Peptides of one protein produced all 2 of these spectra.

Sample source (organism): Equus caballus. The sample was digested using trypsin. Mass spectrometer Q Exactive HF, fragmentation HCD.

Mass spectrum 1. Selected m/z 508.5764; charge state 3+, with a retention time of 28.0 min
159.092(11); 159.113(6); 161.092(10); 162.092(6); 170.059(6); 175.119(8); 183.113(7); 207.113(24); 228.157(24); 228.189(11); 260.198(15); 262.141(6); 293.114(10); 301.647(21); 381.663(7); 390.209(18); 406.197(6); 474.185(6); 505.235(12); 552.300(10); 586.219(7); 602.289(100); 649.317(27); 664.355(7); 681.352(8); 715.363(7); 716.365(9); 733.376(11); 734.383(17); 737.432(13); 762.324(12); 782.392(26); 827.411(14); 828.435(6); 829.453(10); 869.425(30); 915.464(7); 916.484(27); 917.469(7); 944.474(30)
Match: DKYELLC(+57.02)PDNTR
ID confidence: 0.99
Also possible: none
Fragment ions: 175.12: y_1, 301.65: y_5²⁺, 381.66: y_6²⁺, 390.21: y_3, 406.20: internal-YEL, 505.24: y_4, 602.29: y_5, 649.32: b_5, 762.32: y_6

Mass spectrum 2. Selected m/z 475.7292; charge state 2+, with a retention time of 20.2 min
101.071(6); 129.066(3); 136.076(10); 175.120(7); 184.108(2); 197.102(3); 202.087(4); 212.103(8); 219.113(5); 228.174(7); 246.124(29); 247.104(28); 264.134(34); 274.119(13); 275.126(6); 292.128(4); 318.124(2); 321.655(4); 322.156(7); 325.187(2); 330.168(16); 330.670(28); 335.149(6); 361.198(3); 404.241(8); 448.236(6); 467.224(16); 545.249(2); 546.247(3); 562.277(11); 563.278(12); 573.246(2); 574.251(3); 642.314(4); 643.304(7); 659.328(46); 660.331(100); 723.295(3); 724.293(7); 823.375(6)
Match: QYPNLC(+57.02)R
ID confidence: 0.99
Also possible: none
Fragment ions: 101.07: a_1, 136.08: immonium Y, 175.12: y_1, 264.13: a_2, 274.12: b_2-H2O, 292.13: b_2, 318.12: y_2-NH3, 321.66: y_5-NH3²⁺, 325.19: internal-PNL, 330.17: y_5²⁺, 335.15: y_2, 448.24: y_3, 545.25: y_4-NH3, 562.28: y_4, 659.33: y_5

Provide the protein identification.
Lactotransferrin (LTF, O77811).

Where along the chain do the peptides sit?
QYPNLCR (171-177), DKYELLCPDNTR (231-242).

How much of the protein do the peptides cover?
A total of 19 of 695 residues (3%).